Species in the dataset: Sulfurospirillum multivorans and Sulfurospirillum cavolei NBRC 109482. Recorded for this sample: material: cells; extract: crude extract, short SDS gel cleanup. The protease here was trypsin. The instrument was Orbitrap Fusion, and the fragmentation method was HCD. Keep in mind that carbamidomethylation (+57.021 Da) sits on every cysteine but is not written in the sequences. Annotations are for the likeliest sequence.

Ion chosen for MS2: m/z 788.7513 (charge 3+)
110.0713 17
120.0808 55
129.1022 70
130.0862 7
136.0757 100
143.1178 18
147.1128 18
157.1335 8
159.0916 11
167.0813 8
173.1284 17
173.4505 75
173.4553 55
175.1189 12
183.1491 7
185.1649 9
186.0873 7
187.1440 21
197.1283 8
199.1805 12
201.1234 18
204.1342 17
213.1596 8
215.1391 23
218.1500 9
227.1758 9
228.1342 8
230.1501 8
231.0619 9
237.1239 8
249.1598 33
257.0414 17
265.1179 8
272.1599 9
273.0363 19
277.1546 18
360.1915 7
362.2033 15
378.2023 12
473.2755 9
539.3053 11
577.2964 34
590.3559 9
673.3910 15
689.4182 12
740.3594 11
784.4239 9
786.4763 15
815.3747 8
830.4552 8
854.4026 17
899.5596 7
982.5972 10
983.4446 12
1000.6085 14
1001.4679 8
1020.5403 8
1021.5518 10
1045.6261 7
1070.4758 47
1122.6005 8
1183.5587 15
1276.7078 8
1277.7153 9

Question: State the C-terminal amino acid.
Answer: Lysine, K.

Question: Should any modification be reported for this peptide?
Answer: No.

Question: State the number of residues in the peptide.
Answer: A total of 21 residues.

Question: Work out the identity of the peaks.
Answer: 147.1128 -> y1, 204.1342 -> y2, 362.2033 -> y4, 577.2964 -> y6, 740.3594 -> y7, 854.4026 -> y8, 983.4446 -> y9, 1070.4758 -> y10, 1183.5587 -> y11, 277.1546 -> b2, 378.2023 -> b3, 590.3559 -> b5, 129.1022 -> y1-H2O, 130.0862 -> y1-NH3, 237.1239 -> y5-NH3^2, 360.1915 -> b3-H2O, 473.2755 -> b4-H2O, 673.3910 -> b6-H2O, 786.4763 -> b7-H2O, 899.5596 -> b8-H2O, 1000.6085 -> b9-H2O, 249.1598 -> a2, 136.0757 -> Imm-Y

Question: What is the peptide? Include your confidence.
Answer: IYTLVTLLTYLSENYSQSAGK
Posterior probability: 99%

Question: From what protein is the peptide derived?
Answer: Methyl-accepting chemotaxis protein (SMUL_0097, A0AA86DY75, Sulfurospirillum multivorans), residues 98 to 118.

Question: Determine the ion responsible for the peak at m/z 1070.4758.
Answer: The identity of the m/z 1070.4758 peak is y10: the last 10 residues (SENYSQSAGK), charge 1+.

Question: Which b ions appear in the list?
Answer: b2, b3 and b5.